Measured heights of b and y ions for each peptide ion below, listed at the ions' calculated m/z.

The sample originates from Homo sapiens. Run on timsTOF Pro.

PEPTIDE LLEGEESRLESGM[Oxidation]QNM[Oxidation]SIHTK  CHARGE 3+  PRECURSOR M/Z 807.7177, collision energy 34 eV
633.2843 = 76 y11++
846.4138 = 56 y7
875.9142 = 76 y15++
1004.9568 = 59 y17++
1033.4675 = 100 y18++
1097.9888 = 51 y19++
1265.5613 = 15 y11

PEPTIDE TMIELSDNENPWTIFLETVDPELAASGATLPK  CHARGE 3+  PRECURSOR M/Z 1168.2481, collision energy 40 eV
357.2496 = 78 y3
475.2221 = 55 b4
529.3344 = 100 y5
577.8244 = 81 y12++
588.3062 = 37 b5
673.3879 = 37 y7
735.3959 = 76 y15++
744.4250 = 53 y8
790.3651 = 7 b7
815.4622 = 75 y9
1033.4507 = 36 b9
1057.5887 = 42 y11
1154.6416 = 36 y12
1269.6685 = 48 y13

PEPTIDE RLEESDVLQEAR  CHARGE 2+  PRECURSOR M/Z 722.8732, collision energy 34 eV
246.1561 = 100 y2
528.2776 = 52 b4
615.3097 = 28 b5
616.3413 = 48 y5
715.4097 = 42 y6
730.3366 = 41 b6
829.4050 = 52 b7
917.4687 = 40 y8
942.4891 = 50 b8
1070.5476 = 62 b9
1175.5538 = 69 y10
1199.5902 = 49 b10

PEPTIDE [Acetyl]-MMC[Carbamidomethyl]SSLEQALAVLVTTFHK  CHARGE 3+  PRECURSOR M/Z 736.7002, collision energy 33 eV
423.2476 = 85 y7++
472.7818 = 86 y8++
508.3004 = 46 y9++
532.2878 = 59 y4
552.1615 = 78 b4
633.3355 = 100 y5
728.9116 = 56 y13++
732.4039 = 75 y6
785.4536 = 86 y14++
828.9696 = 59 y15++
845.4880 = 25 y7
872.4856 = 44 y16++
952.5009 = 62 y17++
1015.5935 = 61 y9
1128.6776 = 63 y10
1199.7147 = 33 y11
1327.7732 = 63 y12

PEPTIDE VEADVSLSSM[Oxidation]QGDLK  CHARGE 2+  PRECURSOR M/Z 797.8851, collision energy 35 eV
300.1554 = 97 b3
415.1823 = 100 b4
514.2507 = 51 b5
560.3038 = 37 y5
601.2828 = 16 b6
707.3392 = 23 y6
714.3668 = 32 b7
794.3713 = 66 y7
881.4033 = 49 y8
994.4874 = 32 y9
1035.4663 = 5 b10
1081.5194 = 32 y10
1180.5878 = 11 y11
1295.6147 = 19 y12

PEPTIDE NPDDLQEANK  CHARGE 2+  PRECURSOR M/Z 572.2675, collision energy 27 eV
442.1569 = 71 b4
461.2354 = 100 y4
555.2409 = 79 b5
589.2940 = 57 y5
817.4050 = 16 y7
932.4319 = 43 y8

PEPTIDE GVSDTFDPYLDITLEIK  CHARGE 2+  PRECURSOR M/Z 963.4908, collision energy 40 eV
260.1969 = 58 y2
460.2038 = 55 b5
603.3712 = 100 y5
607.2722 = 89 b6
716.4553 = 19 y6
722.2991 = 58 b7
831.4822 = 39 y7
944.5663 = 15 y8
1107.6296 = 55 y9
1204.6824 = 25 y10
1319.7094 = 34 y11